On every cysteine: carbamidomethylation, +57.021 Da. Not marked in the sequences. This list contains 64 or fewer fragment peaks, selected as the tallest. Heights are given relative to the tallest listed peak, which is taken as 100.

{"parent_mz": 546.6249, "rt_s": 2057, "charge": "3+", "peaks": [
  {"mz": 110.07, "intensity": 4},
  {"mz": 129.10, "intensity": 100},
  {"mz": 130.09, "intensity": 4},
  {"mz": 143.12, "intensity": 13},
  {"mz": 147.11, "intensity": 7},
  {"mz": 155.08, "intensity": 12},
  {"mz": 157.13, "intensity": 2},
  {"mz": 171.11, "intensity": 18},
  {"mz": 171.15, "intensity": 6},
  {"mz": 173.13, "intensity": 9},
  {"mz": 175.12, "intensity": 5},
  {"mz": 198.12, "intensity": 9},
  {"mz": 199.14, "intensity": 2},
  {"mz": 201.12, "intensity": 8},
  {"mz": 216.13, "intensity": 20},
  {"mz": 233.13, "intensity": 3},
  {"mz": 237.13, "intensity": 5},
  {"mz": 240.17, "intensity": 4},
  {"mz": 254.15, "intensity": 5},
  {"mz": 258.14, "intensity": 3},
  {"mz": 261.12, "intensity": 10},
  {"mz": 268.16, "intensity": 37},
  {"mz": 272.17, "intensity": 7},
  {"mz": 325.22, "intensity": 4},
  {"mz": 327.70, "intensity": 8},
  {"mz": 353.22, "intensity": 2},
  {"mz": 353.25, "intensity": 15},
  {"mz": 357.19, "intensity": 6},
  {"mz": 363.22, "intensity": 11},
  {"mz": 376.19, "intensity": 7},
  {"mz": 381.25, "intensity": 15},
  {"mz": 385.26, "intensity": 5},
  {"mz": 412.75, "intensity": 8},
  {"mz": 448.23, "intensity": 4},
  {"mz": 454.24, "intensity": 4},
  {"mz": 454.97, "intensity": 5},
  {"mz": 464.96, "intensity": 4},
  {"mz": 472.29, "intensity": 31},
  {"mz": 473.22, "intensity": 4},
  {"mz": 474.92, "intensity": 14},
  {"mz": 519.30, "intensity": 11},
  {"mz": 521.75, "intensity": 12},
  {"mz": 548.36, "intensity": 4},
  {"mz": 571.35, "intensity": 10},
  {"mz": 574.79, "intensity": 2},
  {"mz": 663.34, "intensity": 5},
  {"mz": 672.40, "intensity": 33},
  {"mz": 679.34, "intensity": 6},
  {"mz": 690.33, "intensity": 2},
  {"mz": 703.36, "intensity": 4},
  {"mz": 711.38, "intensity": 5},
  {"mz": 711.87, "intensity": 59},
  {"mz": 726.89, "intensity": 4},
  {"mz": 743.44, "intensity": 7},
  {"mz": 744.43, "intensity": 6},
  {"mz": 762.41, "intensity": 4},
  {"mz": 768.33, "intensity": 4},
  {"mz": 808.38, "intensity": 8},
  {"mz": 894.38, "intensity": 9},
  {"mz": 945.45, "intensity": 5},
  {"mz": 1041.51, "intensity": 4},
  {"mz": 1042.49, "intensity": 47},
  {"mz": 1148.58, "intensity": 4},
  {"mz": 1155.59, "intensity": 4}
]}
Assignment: SKPGLLPHEFQQQ[+0.9840]K [45%]; alternatively SKPGLLPHEFQ[+0.9840]QQK [30%]; alternatively SKPGLLPHEFQQ[+0.9840]QK [25%]
Protein's organism: Homo sapiens | Observed mass: 1636.853 Da
Peak labels for the first candidate: {"129.10": "y1-H2O", "711.87": "y12++", "1042.49": "y8", "268.16": "internal PGL", "216.13": "b2", "381.25": "internal PGLL", "474.92": "y12+++", "521.75": "y8++", "198.12": "b2-H2O", "808.38": "y6", "147.11": "y1", "679.34": "y5", "663.34": "y11++", "110.07": "immonium H", "473.22": "y7++", "1155.59": "y9", "130.09": "y1-NH3", "703.36": "y12-NH3++", "258.14": "y2-H2O"}

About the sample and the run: Derived from Homo sapiens. Enzyme: trypsin. Method used for fragmentation: HCD.